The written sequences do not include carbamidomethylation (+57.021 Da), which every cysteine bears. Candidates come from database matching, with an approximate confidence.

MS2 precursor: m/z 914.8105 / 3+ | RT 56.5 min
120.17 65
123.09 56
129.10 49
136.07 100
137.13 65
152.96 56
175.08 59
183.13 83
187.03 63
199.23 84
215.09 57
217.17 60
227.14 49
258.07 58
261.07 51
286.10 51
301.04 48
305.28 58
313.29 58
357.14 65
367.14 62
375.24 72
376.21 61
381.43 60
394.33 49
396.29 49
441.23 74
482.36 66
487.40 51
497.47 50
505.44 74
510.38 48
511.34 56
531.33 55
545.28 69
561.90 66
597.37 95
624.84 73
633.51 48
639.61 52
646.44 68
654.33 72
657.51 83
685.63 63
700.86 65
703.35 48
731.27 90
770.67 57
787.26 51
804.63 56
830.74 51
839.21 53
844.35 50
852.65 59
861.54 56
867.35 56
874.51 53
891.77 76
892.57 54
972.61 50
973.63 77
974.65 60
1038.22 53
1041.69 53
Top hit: LISNTYGYPIIGLDIWEHAYYLK (prob. 60%) or none of these (prob. 40%)
Explained peaks:
136.07	Imm-Y
199.23	a2
657.51	y5
867.35	y14^2
227.14	b2
703.35	b13^2

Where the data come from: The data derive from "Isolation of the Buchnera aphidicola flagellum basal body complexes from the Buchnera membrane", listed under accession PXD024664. The specimen is from Buchnera aphidicola str. APS (Acyrthosiphon pisum). Conditions of this sample: strain: APS (symbiont of Acyrthosiphon pisum); material: Buchnera cells isolated from pea aphids; host: Acyrthosiphon pisum line LSR1, 4th instar. Digest: trypsin. These spectra were measured on Orbitrap Fusion. Fragment tolerance: 0.5 m/z.